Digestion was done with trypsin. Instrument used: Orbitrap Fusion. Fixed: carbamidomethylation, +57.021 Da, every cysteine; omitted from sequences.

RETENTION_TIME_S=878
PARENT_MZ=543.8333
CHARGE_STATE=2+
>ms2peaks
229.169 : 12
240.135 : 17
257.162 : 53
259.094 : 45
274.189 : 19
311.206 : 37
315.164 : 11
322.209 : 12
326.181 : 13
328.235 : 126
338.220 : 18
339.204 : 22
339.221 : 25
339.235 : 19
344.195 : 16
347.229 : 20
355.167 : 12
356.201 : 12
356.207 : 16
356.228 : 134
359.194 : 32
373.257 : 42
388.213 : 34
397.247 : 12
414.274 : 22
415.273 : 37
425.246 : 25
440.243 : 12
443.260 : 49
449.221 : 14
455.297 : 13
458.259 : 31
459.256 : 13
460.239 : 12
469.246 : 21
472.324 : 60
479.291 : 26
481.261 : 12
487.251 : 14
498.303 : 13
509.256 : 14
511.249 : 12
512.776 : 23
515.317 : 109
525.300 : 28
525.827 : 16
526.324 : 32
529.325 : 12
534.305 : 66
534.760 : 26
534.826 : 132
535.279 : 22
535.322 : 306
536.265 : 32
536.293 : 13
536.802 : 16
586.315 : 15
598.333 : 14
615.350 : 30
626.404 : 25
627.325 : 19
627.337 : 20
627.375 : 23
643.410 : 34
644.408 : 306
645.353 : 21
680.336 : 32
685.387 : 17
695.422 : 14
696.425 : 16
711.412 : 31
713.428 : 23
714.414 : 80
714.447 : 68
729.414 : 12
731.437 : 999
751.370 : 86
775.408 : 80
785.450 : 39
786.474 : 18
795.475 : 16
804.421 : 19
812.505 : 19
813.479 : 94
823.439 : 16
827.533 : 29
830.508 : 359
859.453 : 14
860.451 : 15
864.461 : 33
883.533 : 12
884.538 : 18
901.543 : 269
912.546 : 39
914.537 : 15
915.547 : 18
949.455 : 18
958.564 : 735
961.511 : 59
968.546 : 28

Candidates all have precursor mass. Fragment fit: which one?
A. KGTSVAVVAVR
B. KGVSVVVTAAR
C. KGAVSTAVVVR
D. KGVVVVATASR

Answer: C, KGAVSTAVVVR.

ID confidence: secure
Peaks accounted for:
731.437 y(7)
958.564 y(10)
830.508 y(8)
535.322 p-NH3(2+)
644.408 y(6)
901.543 y(9)
356.228 b(4)
534.826 p-H2O(2+)
328.235 a(4)
813.479 b(9)
714.414 b(8)
472.324 y(4)
257.162 b(3)
443.260 b(5)
373.257 y(3)
912.546 b(10)
359.194 internal-AVST
615.350 b(7)
425.246 b(5)-H2O
626.404 y(6)-H2O
627.375 y(6)-NH3
713.428 y(7)-H2O
339.204 b(4)-NH3
274.189 y(2)
812.505 y(8)-H2O
338.220 b(4)-H2O
240.135 b(3)-NH3
795.475 b(9)-H2O
455.297 y(4)-NH3
883.533 y(9)-H2O
229.169 a(3)
315.164 internal-GAVS